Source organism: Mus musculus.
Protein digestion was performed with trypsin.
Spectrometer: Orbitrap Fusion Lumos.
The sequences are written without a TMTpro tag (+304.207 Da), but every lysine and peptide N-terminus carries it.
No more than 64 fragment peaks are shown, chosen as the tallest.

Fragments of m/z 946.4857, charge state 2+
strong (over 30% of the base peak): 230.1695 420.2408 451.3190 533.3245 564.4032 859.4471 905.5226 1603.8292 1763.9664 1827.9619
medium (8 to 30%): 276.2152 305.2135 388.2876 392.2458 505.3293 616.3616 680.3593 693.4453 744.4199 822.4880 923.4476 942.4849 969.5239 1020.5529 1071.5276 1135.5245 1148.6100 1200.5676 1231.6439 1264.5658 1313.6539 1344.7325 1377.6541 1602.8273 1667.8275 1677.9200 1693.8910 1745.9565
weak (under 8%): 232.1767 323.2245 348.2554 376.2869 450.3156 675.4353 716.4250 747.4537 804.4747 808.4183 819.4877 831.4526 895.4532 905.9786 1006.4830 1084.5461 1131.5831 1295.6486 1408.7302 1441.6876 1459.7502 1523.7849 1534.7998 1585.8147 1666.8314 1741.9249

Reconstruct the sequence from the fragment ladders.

Precursor neutral mass is 1890.957 Da (m/z 946.4857, charge state 2+).

y ions read from the C-terminal end; the starting point is water plus a proton (19.018):
y1 451.3190: +432.3012 = K(+304.21)
y2 564.4032: +113.0842 = L/I
y3 693.4453: +129.0421 = E
y4 822.4880: +129.0427 = E
y5 969.5239: +147.0359 = M(+15.99)
y6 1084.5461: +115.0222 = D
Taking the last y ion from MH+ leaves 807.42 = a gap, not read here

We read the b series from the N-terminus, starting from a proton (1.007):
b1 420.2408: +419.2335 = D with the terminal +304.21
b2 533.3245: +113.0837 = L/I
b3 680.3593: +147.0348 = M(+15.99)
b4 808.4183: +128.0590 = Q
b5 923.4476: +115.0293 = D

It matches DLM(ox)QDM(ox)EELK, which is 1890.956 Da by calculation. Caveat: nothing in these steps tells L from I.

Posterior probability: 99%
Matched peaks:
cleaved tag	305.2135
a1	392.2458
b1	420.2408
y1	451.3190
a2	505.3293
b2	533.3245
y2	564.4032
b3-CH4SO	616.3616
y3-H2O	675.4353
b3	680.3593
y3	693.4453
b4-CH4SO	744.4199
y4-H2O	804.4747
b4	808.4183
y4	822.4880
b5-CH4SO	859.4471
a5	895.4532
y5-CH4SO	905.5226
b5	923.4476
y5	969.5239
b6-CH4SO	1006.4830
y6-CH4SO	1020.5529
y6	1084.5461
b7-CH4SO	1135.5245
y7-CH4SO	1148.6100
b8-CH4SO	1264.5658
y8-CH4SO	1295.6486
b9-CH4SO	1377.6541
y9-CH4SO	1408.7302